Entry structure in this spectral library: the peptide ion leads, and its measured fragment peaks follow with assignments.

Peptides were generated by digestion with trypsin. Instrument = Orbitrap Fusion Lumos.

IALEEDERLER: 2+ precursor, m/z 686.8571
157.133 -> I=2.7 a2
175.119 -> I=8.0 y1
185.128 -> I=5.0 b2
216.098 -> I=1.4
243.134 -> I=1.5
298.212 -> I=3.2 b3
312.156 -> I=1.1
329.180 -> I=1.1
372.225 -> I=1.5
417.244 -> I=1.1 y3
573.346 -> I=1.2 y4
678.348 -> I=1.5 precursor-NH3²⁺
702.388 -> I=10.9 y5
817.412 -> I=2.0 y6
929.434 -> I=2.5 y7-NH3
946.457 -> I=2.9 y7
1058.467 -> I=3.2 y8-NH3
1170.592 -> I=1.1 a10
1171.571 -> I=2.2
1188.581 -> I=3.7 y9
1198.596 -> I=4.9 b10
1216.605 -> I=1.7
1242.591 -> I=2.3 y10-NH3
1259.618 -> I=4.4 y10
1372.701 -> I=100.0 precursor
Est. probability: 99%

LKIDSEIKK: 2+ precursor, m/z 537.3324
101.070 -> I=1.6
110.071 -> I=2.2
129.102 -> I=100.0 y1-H2O
130.086 -> I=5.6 y1-NH3
147.113 -> I=9.8 y1
175.119 -> I=1.2
197.164 -> I=3.1
217.082 -> I=1.1 internal-SE
223.155 -> I=2.0
225.160 -> I=2.2 b2-NH3
231.097 -> I=1.1
242.186 -> I=20.7 b2
251.150 -> I=2.3
257.198 -> I=2.2 y2-H2O
270.181 -> I=4.6
275.207 -> I=12.2 y2
292.670 -> I=1.7
301.675 -> I=1.0
314.099 -> I=2.0 internal-DSE-H2O
330.167 -> I=1.6 internal-SEI
332.109 -> I=6.2 internal-DSE
337.259 -> I=1.6 b3-H2O
355.270 -> I=7.5 b3
356.697 -> I=2.9
357.205 -> I=1.2
370.199 -> I=4.1
388.211 -> I=1.5
388.291 -> I=5.2 y3
392.227 -> I=1.6
401.223 -> I=1.5
417.198 -> I=1.5
427.182 -> I=3.2
445.192 -> I=14.2 internal-IDSE
445.258 -> I=1.0
470.299 -> I=2.0 b4
471.784 -> I=1.6 y8-H2O²⁺
473.287 -> I=1.1
478.263 -> I=2.5
480.868 -> I=1.2
501.294 -> I=1.6
530.283 -> I=2.1
540.266 -> I=1.5
558.271 -> I=4.4
573.287 -> I=1.5
579.308 -> I=6.7
584.334 -> I=2.6
604.365 -> I=12.8 y5
668.358 -> I=1.3 b6-H2O
686.371 -> I=7.8 b6
701.384 -> I=1.7 y6-H2O
704.381 -> I=1.7
708.351 -> I=5.4
719.392 -> I=25.5 y6
730.400 -> I=2.4
781.453 -> I=1.3
799.448 -> I=3.1 b7
800.465 -> I=1.3
809.401 -> I=5.0
814.467 -> I=6.1 y7-H2O
832.476 -> I=78.3 y7
880.438 -> I=3.0
884.475 -> I=1.8
927.550 -> I=1.3 b8
943.548 -> I=5.1 y8-NH3
945.566 -> I=1.2
960.571 -> I=33.9 y8
1055.646 -> I=2.1
1073.662 -> I=29.7
Est. probability: 99%